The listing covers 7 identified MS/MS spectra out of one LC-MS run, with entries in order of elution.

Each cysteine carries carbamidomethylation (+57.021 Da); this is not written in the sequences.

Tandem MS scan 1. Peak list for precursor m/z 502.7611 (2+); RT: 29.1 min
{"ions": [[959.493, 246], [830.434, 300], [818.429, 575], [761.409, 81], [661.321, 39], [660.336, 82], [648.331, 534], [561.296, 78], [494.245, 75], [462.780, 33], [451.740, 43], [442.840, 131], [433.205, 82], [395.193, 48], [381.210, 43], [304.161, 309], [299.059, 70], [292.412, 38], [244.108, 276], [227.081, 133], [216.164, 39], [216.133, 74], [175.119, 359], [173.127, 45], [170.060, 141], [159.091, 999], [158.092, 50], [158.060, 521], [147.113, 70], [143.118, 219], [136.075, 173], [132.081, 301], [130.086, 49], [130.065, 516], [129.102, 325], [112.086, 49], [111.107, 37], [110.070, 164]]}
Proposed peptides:
#1 WGISKEER 99%
Formula: C44H69N13O14
Precursor error: -1.0 ppm
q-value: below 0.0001
Protein: Glutaconate CoA-transferase subunit A (HMPREF9195_01431, A0AA87NU66)
Matched peaks:
- y(1), 175.119
- y(2), 304.161
- y(3), 433.205
- y(4), 561.296
- y(5), 648.331
- y(6), 761.409
- y(6)^2+, 381.210
- y(7), 818.429
- b(2), 244.108
- y(1)-17, 158.092
- parent-17^2+, 494.245
- int SK, 216.133
- imm. R-17, 112.086
- imm. W, 159.091

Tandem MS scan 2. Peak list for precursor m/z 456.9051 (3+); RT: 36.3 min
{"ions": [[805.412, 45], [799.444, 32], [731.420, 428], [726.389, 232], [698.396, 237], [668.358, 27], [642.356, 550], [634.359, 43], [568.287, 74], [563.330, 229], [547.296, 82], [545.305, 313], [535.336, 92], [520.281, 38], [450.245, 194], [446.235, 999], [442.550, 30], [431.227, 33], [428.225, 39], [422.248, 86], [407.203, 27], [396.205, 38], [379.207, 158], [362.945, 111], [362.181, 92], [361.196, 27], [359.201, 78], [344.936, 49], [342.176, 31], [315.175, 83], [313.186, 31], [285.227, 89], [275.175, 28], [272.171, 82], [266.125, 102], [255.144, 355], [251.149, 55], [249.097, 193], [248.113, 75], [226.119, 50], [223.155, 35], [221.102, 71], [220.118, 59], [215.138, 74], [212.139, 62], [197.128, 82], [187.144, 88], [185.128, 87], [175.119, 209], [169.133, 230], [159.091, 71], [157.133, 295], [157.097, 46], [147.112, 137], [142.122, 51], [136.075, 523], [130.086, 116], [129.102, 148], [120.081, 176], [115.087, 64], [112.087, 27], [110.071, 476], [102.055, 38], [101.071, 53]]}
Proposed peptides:
#1 ITDGGGHPGAIAFR 85%
#2 none of these 15%
Formula: C60H93N19O18
Precursor error: -0.8 ppm
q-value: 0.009
Protein: DDH domain-containing protein (HMPREF9195_01383, A0AA87NQH9)
Matched peaks:
- y(1), 175.119
- y(6), 634.359
- y(7), 731.420
- y(11)^2+, 520.281
- b(2), 215.138
- b(2)-18, 197.128
- a(2), 187.144
- imm. H, 110.071
- imm. R-17, 112.087
- imm. F, 120.081
Probable co-eluting peptide: AIQHLYPVSSPR (3+), giving b(2) 185.128, y(2) 272.171, b(3) 313.186, y(3) 359.201, y(4) 446.235, b(4) 450.245, y(5) 545.305, b(5) 563.330, y(6) 642.356, b(6) 726.389

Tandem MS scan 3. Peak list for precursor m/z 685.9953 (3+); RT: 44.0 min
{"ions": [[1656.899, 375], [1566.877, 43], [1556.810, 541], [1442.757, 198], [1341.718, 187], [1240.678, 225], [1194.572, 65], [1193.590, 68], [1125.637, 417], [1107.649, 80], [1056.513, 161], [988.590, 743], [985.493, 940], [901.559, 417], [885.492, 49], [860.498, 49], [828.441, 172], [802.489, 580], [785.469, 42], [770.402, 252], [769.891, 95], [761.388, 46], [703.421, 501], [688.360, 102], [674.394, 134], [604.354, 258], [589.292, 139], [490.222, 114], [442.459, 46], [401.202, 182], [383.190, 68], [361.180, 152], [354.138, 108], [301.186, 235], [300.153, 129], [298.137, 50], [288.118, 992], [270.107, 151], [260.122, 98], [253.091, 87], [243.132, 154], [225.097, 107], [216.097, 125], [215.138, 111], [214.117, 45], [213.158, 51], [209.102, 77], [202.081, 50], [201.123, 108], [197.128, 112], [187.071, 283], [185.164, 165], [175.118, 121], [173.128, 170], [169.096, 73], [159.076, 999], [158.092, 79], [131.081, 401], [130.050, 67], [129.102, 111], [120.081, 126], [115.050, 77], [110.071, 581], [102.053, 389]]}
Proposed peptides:
#1 LSNANFTDHAPAEVVEGER 99%
Formula: C87H134N26O32
Precursor error: -0.8 ppm
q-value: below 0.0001
Protein: Valine--tRNA ligase (valS, A0AA87NSA3)
Matched peaks:
- y(1), 175.118
- y(3), 361.180
- y(4), 490.222
- y(5), 589.292
- y(6), 688.360
- y(9), 985.493
- y(10), 1056.513
- y(11), 1193.590
- b(2), 201.123
- y(1)-17, 158.092
- b(3)-17, 298.137
- a(2), 173.128
- int AEV, 300.153
- int TDH, 354.138
- imm. E, 102.053
- imm. H, 110.071
- imm. F, 120.081
Probable co-eluting peptide: TGELVNTTDHSVVVFRPGK (3+), giving b(2) 159.076, b(3) 288.118, y(3) 301.186, b(4) 401.202, y(5) 604.354, y(6) 703.421, y(7) 802.489, y(8) 901.559, y(9) 988.590, y(11) 1240.678, y(12) 1341.718, y(14) 1556.810

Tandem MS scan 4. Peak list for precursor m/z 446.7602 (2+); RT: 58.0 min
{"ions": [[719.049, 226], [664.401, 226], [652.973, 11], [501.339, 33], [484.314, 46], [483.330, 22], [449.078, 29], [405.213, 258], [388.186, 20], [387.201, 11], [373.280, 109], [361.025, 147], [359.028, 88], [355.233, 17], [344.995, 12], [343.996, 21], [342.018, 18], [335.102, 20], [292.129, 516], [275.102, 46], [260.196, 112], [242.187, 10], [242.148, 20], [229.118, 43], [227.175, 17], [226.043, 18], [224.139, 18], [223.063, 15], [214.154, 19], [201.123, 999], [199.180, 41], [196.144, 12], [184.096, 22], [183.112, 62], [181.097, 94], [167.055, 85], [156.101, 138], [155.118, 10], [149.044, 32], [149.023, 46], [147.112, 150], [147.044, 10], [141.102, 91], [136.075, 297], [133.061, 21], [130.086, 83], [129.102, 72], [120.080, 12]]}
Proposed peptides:
#1 DIYQLIK 98%
Formula: C42H69N9O12
Precursor error: -0.8 ppm
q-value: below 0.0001
Matched peaks:
- y(1), 147.112
- y(2), 260.196
- y(3), 373.280
- y(4), 501.339
- y(5), 664.401
- b(2), 229.118
- y(1)-18, 129.102
- y(1)-17, 130.086
- y(2)-18, 242.187
- y(4)-18, 483.330
- y(4)-17, 484.314
- a(2), 201.123
- int LI-28, 199.180
- int QL-28, 214.154
- int LI, 227.175
- int QL, 242.148
- int YQ, 292.129
- int QLI, 355.233
- int IYQ, 405.213
- imm. Y, 136.075

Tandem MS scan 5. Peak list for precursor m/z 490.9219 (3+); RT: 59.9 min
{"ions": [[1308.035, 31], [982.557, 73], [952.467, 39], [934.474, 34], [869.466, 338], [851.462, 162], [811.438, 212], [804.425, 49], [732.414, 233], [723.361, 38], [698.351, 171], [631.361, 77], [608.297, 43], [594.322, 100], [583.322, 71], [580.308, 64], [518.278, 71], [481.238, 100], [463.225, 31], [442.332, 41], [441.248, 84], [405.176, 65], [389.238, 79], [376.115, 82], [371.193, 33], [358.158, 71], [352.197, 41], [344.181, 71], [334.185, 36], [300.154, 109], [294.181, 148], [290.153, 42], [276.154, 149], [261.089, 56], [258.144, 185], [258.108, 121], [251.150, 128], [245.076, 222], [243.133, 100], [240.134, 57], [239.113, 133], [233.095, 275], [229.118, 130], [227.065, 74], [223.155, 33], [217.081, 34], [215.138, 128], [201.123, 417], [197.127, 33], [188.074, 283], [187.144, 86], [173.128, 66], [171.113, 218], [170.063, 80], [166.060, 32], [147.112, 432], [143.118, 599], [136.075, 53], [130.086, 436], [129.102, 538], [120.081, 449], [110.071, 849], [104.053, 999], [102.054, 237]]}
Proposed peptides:
#1 MEDILHTIELEK 99%
Formula: C64H107N15O22S
Precursor error: +0.2 ppm
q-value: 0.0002
Protein: Valine--tRNA ligase (valS, A0AA87NSA3)
Matched peaks:
- y(1), 147.112
- y(2), 276.154
- y(3), 389.238
- y(4), 518.278
- y(5), 631.361
- y(6), 732.414
- y(7), 869.466
- y(8), 982.557
- b(2), 261.089
- b(3), 376.115
- y(1)-18, 129.102
- y(1)-17, 130.086
- y(2)-18, 258.144
- y(7)-18, 851.462
- a(2), 233.095
- int TI-28, 187.144
- int TI-18, 197.127
- int DI-28, 201.123
- int TI, 215.138
- int ED-28, 217.081
- int LH-28, 223.155
- int ED-18, 227.065
- int DI, 229.118
- int HT, 239.113
- int IE, 243.133
- int ED, 245.076
- int LH, 251.150
- int LHT-18, 334.185
- int TIE, 344.181
- int LHT, 352.197
- int EDI, 358.158
- int HTIE, 481.238
- imm. E, 102.054
- imm. M, 104.053
- imm. H, 110.071

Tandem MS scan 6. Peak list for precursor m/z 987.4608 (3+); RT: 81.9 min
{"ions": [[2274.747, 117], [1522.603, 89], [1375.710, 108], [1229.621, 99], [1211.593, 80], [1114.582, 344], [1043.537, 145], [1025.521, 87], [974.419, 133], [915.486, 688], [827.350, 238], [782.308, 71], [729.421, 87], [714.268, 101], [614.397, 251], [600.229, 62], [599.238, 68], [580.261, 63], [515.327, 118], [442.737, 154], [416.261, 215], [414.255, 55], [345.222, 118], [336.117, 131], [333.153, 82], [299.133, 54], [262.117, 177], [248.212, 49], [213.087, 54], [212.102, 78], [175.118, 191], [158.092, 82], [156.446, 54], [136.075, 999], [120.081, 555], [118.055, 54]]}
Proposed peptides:
#1 DPNSGENIFYGDYLFNAQGEDVVAGIR 99%
Formula: C131H190N34O45
Precursor error: -0.6 ppm
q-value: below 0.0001
Protein: Pyruvate, phosphate dikinase (HMPREF9195_01459, A0AA87NQM2)
Matched peaks:
- y(1), 175.118
- y(3), 345.222
- y(4), 416.261
- y(5), 515.327
- y(6), 614.397
- y(7), 729.421
- y(9), 915.486
- y(10), 1043.537
- y(11), 1114.582
- b(2), 213.087
- b(6), 600.229
- b(7), 714.268
- b(8), 827.350
- b(9), 974.419
- y(1)-17, 158.092
- y(12)-17, 1211.593
- a(3), 299.133
- int PN, 212.102
- int FN, 262.117
- int FNA, 333.153
- int YGD, 336.117
- int PNSGEN, 599.238
- imm. F, 120.081
- imm. Y, 136.075

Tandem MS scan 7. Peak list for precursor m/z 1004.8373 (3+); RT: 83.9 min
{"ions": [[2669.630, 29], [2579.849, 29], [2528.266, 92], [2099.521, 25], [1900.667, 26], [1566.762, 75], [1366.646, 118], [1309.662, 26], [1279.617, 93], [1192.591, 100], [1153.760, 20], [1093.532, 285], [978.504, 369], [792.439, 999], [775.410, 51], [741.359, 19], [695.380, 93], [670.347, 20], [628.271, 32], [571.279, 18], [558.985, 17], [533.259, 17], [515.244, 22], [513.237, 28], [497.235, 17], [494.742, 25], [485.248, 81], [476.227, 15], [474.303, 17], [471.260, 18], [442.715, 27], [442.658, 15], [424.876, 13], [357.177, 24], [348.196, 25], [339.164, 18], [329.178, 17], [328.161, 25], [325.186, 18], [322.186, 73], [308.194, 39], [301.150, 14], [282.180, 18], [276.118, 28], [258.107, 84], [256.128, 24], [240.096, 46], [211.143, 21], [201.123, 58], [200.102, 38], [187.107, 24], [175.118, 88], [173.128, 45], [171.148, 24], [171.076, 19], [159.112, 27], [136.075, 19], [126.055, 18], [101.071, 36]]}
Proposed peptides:
#1 TSSVTGMLASAAQQITVSSVDGEPPLYFR 99%
Formula: C131H210N34O45S
Precursor error: -0.3 ppm
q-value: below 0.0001
Protein: Uncharacterized protein (HMPREF9195_01992, A0AA87NQ03)
Matched peaks:
- y(1), 175.118
- y(2), 322.186
- y(3), 485.248
- y(5), 695.380
- y(5)^2+, 348.196
- y(6), 792.439
- y(8), 978.504
- y(9), 1093.532
- y(10), 1192.591
- y(11), 1279.617
- y(12), 1366.646
- y(14), 1566.762
- b(3), 276.118
- b(5), 476.227
- b(6), 533.259
- b(26), 2528.266
- y(6)-17, 775.410
- b(2)-18, 171.076
- b(3)-18, 258.107
- b(4)-18, 357.177
- b(6)-18, 515.244
- int SV-28, 159.112
- int VT-28, 173.128
- int SV, 187.107
- int AQ, 200.102
- int VT, 201.123
- int PL, 211.143
- int ASAA, 301.150
- int PPL, 308.194
- int AQQ, 328.161
- int PPLY, 471.260
- imm. Q, 101.071
- imm. Y, 136.075

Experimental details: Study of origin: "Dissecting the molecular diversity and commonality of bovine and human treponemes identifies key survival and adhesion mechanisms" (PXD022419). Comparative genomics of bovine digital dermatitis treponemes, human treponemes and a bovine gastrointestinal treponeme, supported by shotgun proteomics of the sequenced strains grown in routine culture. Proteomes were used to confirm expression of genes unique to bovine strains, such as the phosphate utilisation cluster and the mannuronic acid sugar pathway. Sample conditions: material: cell pellet. The digestion used trypsin. The experiment used Q Exactive as its mass spectrometer.